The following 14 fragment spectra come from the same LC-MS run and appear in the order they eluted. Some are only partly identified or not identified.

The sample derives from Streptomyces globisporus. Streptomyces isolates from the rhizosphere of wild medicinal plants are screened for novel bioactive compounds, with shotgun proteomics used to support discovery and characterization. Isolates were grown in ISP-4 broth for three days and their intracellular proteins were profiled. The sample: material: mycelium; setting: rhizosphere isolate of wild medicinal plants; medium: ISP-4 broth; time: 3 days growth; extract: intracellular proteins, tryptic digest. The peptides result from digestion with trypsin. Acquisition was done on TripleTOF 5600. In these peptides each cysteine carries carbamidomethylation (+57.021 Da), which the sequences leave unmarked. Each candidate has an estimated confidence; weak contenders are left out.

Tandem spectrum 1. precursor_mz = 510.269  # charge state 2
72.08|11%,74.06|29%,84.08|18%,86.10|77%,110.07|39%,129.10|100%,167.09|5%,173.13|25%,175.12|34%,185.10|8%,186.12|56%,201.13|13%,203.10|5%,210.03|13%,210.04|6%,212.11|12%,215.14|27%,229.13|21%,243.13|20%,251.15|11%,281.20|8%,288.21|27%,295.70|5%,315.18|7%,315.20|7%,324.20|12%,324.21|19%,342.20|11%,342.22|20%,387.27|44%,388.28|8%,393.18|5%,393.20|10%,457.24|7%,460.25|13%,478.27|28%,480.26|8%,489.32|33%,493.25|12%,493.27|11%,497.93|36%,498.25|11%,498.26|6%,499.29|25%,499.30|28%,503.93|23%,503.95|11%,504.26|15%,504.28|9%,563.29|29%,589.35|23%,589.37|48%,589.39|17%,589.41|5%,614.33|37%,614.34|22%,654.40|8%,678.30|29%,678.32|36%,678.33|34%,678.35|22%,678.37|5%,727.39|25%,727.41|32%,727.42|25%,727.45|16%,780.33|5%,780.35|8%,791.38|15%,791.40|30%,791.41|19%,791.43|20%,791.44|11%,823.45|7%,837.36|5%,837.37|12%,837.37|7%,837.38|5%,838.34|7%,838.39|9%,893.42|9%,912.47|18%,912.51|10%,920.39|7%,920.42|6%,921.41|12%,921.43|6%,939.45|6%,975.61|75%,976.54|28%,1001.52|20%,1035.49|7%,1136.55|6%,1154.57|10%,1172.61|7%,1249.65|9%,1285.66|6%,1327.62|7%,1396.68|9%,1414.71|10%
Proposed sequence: (carb)-GKLDGIAM(ox)R
Reliability: 35%
Annotation: 175.12 y1, 212.11 b2-NH3, 229.13 b2, 324.21 b3-H2O, 342.22 b3, 393.20 y3, 457.24 b4, 460.25 y8++, 478.27 parent-CH4SO++, 563.29 y5, 614.33 y6-CH4SO, 678.32 y6, 727.41 y7-CH4SO, 791.41 y7

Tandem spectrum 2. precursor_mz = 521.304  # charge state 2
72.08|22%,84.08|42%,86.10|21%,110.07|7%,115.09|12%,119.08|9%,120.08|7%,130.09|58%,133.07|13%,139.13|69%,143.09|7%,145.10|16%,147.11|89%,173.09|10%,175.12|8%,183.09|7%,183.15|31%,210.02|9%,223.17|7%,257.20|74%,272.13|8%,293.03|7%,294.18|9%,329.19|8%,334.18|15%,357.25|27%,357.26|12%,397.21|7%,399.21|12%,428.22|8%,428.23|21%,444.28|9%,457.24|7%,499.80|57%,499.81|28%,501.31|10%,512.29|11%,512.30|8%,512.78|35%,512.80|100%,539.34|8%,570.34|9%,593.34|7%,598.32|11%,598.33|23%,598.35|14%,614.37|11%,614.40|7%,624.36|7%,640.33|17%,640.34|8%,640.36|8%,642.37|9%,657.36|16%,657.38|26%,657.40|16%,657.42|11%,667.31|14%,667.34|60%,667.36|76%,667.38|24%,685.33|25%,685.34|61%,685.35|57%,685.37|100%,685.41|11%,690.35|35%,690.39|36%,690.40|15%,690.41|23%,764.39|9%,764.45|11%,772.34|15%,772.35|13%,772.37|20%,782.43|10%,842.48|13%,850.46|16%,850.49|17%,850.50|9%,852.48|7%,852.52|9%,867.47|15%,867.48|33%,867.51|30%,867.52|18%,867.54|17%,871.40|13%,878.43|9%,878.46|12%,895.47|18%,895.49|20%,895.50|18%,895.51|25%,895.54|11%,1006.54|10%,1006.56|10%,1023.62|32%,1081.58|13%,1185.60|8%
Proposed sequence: (carb)-RVELGSPIK
Reliability: 80%
Annotation: 72.08 V immonium, 86.10 L/I immonium, 130.09 y1-NH3, 147.11 y1, 334.18 b6-H2O++, 357.25 y3, 428.23 b3, 444.28 y4, 501.31 y5, 512.30 parent-H2O++, 512.80 parent-NH3++, 570.34 a5, 598.33 b5, 614.40 y6, 667.36 b6-H2O, 685.37 b6, 782.43 b7, 867.51 a8, 878.46 b8-NH3, 895.50 b8

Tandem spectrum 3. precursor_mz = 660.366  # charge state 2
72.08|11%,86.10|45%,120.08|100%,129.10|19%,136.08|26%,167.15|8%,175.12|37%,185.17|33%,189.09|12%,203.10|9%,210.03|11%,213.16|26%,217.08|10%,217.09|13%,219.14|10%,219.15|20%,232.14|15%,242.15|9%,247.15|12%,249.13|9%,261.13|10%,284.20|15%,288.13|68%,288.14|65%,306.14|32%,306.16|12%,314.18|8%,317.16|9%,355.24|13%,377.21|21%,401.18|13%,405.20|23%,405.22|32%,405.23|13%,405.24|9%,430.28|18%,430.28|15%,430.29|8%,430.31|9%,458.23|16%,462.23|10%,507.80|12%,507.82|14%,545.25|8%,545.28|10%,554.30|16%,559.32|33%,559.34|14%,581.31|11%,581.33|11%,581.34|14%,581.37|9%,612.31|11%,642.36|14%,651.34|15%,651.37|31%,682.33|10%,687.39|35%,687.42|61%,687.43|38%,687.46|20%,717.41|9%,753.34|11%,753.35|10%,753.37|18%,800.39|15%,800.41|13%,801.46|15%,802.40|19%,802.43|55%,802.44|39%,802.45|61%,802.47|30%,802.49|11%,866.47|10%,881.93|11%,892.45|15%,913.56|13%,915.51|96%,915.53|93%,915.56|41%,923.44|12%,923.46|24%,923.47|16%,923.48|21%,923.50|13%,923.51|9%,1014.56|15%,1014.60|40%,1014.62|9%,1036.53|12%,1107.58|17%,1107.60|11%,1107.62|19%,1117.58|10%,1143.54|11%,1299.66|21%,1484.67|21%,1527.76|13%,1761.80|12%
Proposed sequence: GTFVIDKEGVVR
Reliability: 90%
Annotation: 86.10 L/I immonium, 120.08 F immonium, 175.12 y1, 288.13 b3-H2O, 306.14 b3, 405.22 b4, 430.28 y4, 507.80 y9++, 559.32 y5, 581.34 y10++, 651.37 parent-H2O++, 687.42 y6, 802.44 y7, 915.53 y8, 1014.60 y9

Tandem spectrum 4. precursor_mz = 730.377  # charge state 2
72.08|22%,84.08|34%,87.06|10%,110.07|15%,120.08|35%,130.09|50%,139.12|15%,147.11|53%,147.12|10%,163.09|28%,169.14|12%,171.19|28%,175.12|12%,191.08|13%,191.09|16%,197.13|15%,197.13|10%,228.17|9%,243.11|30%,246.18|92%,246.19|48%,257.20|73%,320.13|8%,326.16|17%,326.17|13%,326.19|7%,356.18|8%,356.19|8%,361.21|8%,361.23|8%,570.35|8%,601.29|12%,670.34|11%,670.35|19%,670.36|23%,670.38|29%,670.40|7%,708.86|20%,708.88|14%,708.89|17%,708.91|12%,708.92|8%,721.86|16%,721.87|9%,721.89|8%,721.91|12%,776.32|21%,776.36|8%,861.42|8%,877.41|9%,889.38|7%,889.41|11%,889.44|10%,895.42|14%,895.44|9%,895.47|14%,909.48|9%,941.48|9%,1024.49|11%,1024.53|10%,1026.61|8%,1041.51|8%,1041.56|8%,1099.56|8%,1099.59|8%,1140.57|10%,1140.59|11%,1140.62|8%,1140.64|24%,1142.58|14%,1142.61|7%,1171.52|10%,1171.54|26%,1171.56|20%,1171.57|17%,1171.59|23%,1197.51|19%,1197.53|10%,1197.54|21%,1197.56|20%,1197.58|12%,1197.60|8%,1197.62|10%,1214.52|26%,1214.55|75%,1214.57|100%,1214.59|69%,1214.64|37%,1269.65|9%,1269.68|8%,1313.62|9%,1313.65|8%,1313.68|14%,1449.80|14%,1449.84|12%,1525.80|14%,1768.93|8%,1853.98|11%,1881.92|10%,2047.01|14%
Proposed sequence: (carb)-FENGERLPLDVK
Reliability: 90%
Annotation: 72.08 V immonium, 120.08 F immonium, 147.11 y1, 163.09 a1, 191.08 b1, 228.17 y2-H2O, 246.18 y2, 320.13 b2, 361.21 y3, 721.87 parent-NH3++, 776.32 b6, 861.42 a7, 889.41 b7, 1099.56 b9, 1140.64 y10, 1197.56 b10-NH3, 1214.57 b10, 1269.68 y11, 1313.65 b11

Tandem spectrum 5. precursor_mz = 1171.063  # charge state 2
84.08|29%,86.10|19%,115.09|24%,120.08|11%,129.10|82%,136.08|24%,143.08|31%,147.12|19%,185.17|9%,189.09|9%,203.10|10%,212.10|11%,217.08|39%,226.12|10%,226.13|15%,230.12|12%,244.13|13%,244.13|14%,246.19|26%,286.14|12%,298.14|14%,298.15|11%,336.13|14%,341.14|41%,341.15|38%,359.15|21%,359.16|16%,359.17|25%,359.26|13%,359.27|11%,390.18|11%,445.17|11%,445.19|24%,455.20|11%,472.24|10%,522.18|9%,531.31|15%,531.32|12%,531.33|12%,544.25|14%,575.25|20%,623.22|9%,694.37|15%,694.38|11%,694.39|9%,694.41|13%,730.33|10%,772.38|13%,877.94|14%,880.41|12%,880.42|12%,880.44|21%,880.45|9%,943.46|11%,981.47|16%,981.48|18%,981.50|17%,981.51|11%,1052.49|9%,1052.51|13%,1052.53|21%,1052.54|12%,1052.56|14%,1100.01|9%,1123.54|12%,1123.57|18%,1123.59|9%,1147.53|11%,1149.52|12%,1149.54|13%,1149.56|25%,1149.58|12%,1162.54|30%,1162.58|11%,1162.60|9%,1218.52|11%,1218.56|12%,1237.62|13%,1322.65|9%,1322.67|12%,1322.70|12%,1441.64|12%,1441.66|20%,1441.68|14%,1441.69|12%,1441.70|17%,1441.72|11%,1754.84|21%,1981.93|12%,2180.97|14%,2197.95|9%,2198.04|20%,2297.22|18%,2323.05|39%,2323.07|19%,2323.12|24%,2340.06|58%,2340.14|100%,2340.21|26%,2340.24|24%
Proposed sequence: (carb)-VSELDKGQGFNAATGEYGDLVK
Reliability: 85%
Annotation: 86.10 L/I immonium, 115.09 a1, 120.08 F immonium, 129.10 y1-H2O, 136.08 Y immonium, 143.08 b1, 212.10 b2-H2O, 230.12 b2, 286.14 int GDL, 341.14 b3-H2O, 359.16 b3, 359.26 y3, 390.18 int GQGF, 472.24 b4, 531.32 y5, 694.38 y6, 772.38 b7, 877.94 y17++, 880.44 y8, 981.48 y9, 1052.53 y10, 1100.01 y21++, 1123.57 y11, 1162.54 parent-NH3++, 1218.56 b11, 1237.62 y12, 1441.70 y14, 1754.84 y17

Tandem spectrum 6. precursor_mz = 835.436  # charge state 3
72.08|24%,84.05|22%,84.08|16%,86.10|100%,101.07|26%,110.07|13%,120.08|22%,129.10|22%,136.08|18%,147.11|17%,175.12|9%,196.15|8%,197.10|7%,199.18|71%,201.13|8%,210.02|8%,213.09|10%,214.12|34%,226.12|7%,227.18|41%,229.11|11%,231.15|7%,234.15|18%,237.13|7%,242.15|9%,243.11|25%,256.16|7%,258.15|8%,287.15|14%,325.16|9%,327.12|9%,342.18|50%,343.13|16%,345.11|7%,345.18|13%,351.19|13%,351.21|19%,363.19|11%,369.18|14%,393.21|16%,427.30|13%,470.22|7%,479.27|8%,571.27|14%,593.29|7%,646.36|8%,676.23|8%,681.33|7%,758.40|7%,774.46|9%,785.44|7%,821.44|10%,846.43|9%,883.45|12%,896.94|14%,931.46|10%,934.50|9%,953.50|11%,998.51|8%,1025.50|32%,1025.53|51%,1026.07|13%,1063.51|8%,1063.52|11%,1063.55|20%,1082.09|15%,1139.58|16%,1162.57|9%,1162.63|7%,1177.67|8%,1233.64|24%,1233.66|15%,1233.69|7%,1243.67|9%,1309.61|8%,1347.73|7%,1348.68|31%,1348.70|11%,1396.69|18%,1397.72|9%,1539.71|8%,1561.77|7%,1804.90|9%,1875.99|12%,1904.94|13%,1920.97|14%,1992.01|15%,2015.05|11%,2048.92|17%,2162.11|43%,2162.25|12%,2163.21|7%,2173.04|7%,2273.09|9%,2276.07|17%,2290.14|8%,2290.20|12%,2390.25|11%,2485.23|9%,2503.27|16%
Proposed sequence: VNQIGSLTETLDAVELAQRN(deam)GFK
Reliability: 98%
Annotation: 72.08 V immonium, 84.05 E-H2O immonium, 84.08 K-NH3 immonium, 86.10 L/I immonium, 120.08 F immonium, 129.10 y1-H2O, 147.11 y1, 197.10 b2-NH3, 214.12 b2, 258.15 int IGS, 342.18 b3, 351.21 y3, 821.44 y7, 846.43 y15++, 896.94 y16++, 934.50 y8, 953.50 y17++, 1025.53 y19++, 1063.55 y9, 1139.58 b11-NH3, 1162.63 y10, 1233.66 y11, 1348.68 y12

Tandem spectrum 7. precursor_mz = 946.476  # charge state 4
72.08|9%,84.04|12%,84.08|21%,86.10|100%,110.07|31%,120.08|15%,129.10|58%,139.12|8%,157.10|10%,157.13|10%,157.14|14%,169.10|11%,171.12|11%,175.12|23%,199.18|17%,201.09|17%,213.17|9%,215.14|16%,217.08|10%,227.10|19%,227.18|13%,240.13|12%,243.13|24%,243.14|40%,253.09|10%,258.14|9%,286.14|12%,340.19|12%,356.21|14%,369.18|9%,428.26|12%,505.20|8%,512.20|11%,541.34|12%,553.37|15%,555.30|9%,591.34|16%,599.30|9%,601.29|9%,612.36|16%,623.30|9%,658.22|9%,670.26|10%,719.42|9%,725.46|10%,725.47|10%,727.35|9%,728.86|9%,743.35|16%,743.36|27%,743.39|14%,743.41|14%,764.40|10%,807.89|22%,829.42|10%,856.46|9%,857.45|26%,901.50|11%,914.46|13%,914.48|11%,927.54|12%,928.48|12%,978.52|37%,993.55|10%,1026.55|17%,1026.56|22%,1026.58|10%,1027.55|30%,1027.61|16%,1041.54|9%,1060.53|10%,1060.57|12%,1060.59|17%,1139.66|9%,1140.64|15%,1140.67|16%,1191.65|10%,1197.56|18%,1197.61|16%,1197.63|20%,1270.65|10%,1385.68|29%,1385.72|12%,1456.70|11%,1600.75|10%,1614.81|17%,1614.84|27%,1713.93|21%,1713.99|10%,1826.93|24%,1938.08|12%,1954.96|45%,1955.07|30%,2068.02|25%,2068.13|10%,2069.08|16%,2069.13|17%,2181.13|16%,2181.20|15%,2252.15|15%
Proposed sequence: ALKEGLIEDTDN(deam)TEALLELVSAASTHDPEKTTTLR
Reliability: 70%
Alternatives: ALKEGLIEDTDNTEALLELVSAASTHDPEKTTTLR selected as M+1 (20%)
Annotation, assuming the first: 72.08 V immonium, 84.04 E-H2O immonium, 84.08 K-NH3 immonium, 86.10 L/I immonium, 110.07 H immonium, 157.13 a2, 175.12 y1, 240.13 int VSA-H2O, 258.14 int VSA, 356.21 int LIE, 591.34 y5, 612.36 b6, 725.46 b7, 728.86 y13++, 764.40 y14++, 807.89 y15++, 857.45 y16++, 914.46 b17++, 927.54 y8-H2O, 978.52 y18++, 1026.55 y19-NH3++, 1060.57 y9, 1197.63 y10, 1385.72 y12, 1456.70 y27-NH3++, 1614.81 y15, 1826.93 y17, 2069.08 y19

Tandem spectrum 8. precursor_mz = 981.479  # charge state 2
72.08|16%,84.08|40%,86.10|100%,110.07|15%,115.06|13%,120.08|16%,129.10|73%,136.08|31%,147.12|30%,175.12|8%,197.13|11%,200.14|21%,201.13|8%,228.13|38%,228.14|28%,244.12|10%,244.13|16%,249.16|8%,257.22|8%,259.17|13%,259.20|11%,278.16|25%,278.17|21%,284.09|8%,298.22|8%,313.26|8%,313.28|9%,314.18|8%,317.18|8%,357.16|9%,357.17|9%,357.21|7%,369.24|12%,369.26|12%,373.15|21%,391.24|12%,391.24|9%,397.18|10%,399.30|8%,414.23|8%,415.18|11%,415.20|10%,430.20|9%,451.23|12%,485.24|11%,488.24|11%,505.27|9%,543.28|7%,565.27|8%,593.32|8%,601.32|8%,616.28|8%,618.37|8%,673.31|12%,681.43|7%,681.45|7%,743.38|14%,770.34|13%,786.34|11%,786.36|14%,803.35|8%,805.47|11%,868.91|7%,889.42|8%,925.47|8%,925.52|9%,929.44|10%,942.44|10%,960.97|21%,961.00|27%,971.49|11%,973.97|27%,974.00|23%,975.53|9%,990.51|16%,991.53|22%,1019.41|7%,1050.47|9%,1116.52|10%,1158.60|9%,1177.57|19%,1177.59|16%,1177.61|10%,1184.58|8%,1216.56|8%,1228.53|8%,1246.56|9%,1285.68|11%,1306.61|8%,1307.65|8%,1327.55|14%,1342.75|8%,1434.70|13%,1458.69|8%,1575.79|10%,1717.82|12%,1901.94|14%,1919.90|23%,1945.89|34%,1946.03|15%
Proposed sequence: (carb)-ALEGDKEWGESVLNLMK
Reliability: 35%
Annotation: 72.08 V immonium, 86.10 L/I immonium, 129.10 y1-H2O, 200.14 a2, 228.13 b2, 357.17 b3, 391.24 y3, 488.24 y4-NH3, 505.27 y4, 618.37 y5, 786.36 b7, 1158.60 y10-H2O, 1228.53 b11-NH3, 1717.82 y15-NH3

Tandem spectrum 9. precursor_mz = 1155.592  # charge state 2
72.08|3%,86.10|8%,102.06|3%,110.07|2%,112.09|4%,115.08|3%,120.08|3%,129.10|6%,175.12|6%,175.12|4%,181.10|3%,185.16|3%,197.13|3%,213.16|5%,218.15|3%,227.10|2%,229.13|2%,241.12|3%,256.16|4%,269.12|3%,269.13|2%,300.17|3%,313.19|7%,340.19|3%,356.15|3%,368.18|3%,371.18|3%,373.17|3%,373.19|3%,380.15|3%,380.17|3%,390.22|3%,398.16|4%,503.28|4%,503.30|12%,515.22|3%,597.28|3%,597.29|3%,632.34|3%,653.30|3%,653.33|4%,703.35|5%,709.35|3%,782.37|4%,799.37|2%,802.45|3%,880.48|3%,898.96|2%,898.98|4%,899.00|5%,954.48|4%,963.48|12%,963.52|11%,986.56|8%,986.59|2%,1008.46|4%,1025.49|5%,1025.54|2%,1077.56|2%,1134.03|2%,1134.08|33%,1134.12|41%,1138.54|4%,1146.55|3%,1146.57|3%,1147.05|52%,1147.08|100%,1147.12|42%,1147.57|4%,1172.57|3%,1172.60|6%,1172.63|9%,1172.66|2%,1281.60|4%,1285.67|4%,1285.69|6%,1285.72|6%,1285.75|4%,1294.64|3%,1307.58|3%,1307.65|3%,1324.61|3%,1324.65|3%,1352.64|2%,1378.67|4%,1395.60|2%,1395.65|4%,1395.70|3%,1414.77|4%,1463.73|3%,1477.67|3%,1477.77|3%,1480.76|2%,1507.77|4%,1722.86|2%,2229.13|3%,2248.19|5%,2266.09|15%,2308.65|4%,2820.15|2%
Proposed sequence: (carb)-IVEEREPEIGEAIVAELGGTR
Reliability: 85%
Annotation: 72.08 V immonium, 86.10 L/I immonium, 102.06 E immonium, 112.09 R-NH3 immonium, 129.10 a1, 256.16 b2, 340.19 int PEI, 356.15 int EPE, 373.19 y4-NH3, 390.22 y4, 597.29 int PEIGEA, 632.34 y6, 653.33 b5-NH3, 782.37 b6-NH3, 802.45 y8, 898.98 y17++, 954.48 y18-H2O++, 986.56 y10, 1008.46 b8-NH3, 1025.49 b8, 1077.56 y20++, 1147.08 parent-NH3++, 1172.63 y12, 1285.72 y13, 1324.65 b11, 1378.67 b12-NH3, 1395.65 b12, 1414.77 y14

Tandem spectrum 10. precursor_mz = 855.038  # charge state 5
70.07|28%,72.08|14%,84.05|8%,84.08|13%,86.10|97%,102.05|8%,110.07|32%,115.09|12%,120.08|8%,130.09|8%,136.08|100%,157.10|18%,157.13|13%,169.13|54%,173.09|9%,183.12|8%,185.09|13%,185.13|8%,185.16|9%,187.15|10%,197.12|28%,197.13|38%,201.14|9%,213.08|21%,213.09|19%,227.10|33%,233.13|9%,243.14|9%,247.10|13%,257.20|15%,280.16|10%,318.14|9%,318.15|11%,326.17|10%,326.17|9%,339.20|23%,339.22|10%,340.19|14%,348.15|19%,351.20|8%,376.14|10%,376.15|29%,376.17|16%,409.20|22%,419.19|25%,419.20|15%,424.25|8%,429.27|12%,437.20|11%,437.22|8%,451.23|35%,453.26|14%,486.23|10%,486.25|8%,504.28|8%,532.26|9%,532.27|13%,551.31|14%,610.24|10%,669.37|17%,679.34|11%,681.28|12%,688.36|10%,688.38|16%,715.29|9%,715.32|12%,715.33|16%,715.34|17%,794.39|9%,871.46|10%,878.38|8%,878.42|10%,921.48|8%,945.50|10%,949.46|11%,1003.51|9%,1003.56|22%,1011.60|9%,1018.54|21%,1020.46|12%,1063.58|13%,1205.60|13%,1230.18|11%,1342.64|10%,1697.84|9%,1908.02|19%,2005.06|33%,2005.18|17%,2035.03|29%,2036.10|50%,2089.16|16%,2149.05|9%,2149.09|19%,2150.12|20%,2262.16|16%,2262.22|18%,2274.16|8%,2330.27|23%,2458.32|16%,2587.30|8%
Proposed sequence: ATYTLPELPYDYAALEPVINPQIIELHHDKHHAAYVK selected as M+1
Reliability: 50%
Alternatives: ATYTLPELPYDYAALEPVIN(deam)PQIIELHHDKHHAAYVK (10%)
Annotation, assuming the first: 70.07 P immonium, 72.08 V immonium, 86.10 L/I immonium, 102.05 E immonium, 110.07 H immonium, 130.09 y1-NH3, 136.08 Y immonium, 173.09 b2, 318.14 b3-H2O, 339.20 int PQI, 376.15 int PYD, 419.19 b4-H2O, 437.20 b4, 532.27 b5-H2O, 551.31 y5, 681.28 int PYDYAA, 688.38 y6, 715.33 int PELPYD, 871.46 b8-H2O, 1018.54 y17++, 1205.60 y10, 1230.18 y21++, 2036.10 y17, 2150.12 y18

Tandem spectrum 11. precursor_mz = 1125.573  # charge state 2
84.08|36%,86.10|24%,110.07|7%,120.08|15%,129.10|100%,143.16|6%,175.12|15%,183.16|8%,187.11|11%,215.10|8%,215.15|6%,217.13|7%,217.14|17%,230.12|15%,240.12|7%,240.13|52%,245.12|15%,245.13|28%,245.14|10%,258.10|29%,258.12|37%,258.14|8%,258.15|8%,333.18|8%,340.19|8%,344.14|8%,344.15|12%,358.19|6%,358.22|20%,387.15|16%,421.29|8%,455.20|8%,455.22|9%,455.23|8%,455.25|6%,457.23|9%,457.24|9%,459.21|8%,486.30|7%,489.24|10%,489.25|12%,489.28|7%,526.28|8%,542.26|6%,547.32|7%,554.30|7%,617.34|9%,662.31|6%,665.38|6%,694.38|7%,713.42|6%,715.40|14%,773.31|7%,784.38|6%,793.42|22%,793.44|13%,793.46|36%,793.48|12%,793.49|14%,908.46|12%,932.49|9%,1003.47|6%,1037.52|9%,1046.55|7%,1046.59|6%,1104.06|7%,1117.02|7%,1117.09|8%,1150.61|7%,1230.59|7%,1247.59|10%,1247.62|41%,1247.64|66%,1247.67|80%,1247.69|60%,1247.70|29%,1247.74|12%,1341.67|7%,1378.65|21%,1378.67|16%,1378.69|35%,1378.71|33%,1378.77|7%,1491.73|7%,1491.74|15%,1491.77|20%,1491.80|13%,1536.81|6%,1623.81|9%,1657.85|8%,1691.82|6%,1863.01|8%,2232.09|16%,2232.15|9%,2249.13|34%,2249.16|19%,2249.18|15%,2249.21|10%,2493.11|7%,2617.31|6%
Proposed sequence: (carb)-DVEKPFLMPIEDVFTITGR
Reliability: 60%
Annotation: 86.10 L/I immonium, 120.08 F immonium, 175.12 y1, 230.12 a2, 333.18 y3, 387.15 b3, 542.26 b9-NH3++, 547.32 y5, 694.38 y6, 793.46 y7, 932.49 y16++, 1037.52 y9, 1046.55 y18++, 1150.61 y10, 1247.67 y11, 1378.71 y12, 1491.80 y13

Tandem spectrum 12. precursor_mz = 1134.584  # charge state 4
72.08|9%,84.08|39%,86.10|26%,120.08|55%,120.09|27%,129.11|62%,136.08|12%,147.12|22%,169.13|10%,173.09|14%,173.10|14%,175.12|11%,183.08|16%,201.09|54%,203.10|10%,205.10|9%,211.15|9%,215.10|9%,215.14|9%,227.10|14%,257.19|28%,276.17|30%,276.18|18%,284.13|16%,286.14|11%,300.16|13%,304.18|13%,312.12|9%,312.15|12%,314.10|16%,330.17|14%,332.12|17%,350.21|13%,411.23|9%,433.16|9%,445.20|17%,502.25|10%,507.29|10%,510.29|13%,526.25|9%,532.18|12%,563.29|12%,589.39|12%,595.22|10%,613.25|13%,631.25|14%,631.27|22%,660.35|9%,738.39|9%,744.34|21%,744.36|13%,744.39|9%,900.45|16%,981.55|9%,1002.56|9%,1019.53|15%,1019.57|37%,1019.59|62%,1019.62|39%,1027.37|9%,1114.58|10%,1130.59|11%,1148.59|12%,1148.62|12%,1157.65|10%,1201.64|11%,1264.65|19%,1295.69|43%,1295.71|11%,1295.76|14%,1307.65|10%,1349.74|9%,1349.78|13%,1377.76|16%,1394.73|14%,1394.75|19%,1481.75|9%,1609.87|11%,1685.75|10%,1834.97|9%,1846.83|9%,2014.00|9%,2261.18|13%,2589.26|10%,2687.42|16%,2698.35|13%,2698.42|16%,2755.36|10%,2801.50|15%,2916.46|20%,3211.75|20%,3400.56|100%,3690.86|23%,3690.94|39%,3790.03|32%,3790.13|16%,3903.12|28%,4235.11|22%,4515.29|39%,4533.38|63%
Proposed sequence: EAVDSEIVGFFKPVVETAVERPWIPEGGSLFEPLRIEYTK selected as M+1
Reliability: 90%
Annotation: 72.08 V immonium, 84.08 K-NH3 immonium, 120.08 F immonium, 136.08 Y immonium, 173.09 a2, 183.08 b2-H2O, 201.09 b2, 284.13 int PEG, 330.17 int SEI, 411.23 y3, 445.20 int DSEI, 510.29 y8++, 613.25 b6-H2O, 631.25 b6, 744.34 b7, 900.45 b9, 1002.56 y8-NH3, 1019.59 y8, 1148.62 y9, 1295.69 y10, 1394.73 y24++, 1609.87 y14, 2687.42 y23

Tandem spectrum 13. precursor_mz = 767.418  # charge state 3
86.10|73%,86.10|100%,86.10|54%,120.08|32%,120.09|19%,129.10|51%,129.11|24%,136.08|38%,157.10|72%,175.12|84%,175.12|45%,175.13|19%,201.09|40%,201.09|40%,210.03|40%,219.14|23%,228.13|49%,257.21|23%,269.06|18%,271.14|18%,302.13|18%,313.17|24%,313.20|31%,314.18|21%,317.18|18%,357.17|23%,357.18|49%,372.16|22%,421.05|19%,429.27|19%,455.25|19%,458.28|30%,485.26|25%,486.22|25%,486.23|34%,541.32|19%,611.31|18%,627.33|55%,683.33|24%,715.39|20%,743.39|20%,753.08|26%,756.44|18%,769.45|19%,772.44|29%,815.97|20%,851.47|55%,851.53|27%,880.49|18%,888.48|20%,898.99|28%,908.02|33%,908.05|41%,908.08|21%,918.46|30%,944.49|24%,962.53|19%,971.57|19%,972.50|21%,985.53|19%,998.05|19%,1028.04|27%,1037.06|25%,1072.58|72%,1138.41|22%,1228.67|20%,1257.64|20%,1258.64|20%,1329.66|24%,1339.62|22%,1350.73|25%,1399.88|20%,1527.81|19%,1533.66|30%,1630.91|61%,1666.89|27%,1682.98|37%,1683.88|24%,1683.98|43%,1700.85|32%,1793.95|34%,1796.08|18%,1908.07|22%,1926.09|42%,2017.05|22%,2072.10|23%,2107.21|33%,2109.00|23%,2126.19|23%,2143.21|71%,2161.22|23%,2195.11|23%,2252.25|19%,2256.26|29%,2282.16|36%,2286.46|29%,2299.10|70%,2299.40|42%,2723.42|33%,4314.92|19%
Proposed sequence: (carb)-LAEELASVTSLLDREVSLRR
Reliability: 85%
Annotation: 86.10 L/I immonium, 129.10 a1, 157.10 b1, 175.12 y1, 228.13 b2, 357.17 b3, 458.28 y7++, 486.22 b4, 715.39 y19+++, 772.44 y13++, 815.97 y14++, 851.47 y15++, 908.02 y16++, 985.53 b18++, 1028.04 y18-H2O++, 1037.06 y18++, 1072.58 y19++, 1630.91 y14, 1926.09 y17-H2O, 2126.19 b19

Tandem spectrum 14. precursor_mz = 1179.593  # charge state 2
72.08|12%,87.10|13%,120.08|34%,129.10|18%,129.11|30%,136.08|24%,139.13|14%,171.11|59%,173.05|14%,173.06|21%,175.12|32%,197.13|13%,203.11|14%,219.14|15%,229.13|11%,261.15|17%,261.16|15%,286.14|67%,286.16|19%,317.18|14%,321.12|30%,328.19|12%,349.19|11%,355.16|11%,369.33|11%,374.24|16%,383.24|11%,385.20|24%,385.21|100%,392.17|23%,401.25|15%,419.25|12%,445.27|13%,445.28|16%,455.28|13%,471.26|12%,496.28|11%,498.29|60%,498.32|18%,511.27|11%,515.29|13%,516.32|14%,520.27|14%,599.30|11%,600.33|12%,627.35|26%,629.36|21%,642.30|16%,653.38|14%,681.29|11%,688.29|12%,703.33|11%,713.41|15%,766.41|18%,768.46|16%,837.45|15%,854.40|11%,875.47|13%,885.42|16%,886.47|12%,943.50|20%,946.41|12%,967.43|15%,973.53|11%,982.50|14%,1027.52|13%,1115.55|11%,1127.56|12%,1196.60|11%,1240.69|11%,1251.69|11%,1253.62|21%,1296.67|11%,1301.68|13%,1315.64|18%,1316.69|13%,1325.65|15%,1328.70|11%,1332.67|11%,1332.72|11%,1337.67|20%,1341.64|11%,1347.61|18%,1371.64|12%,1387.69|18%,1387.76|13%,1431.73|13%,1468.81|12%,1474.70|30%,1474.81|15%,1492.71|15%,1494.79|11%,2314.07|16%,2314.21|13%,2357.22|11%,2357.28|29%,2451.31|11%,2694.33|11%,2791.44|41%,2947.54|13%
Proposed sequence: (carb)-EIVLESGLSAEDVESAVAAALGGK
Reliability: 40%
Annotation: 72.08 V immonium, 261.15 y3, 286.14 b2, 374.24 y4, 385.21 b3, 445.28 y5, 455.28 int IVLE, 498.29 b4, 516.32 y6, 627.35 b5, 973.53 y11, 1316.69 y14, 1387.69 y15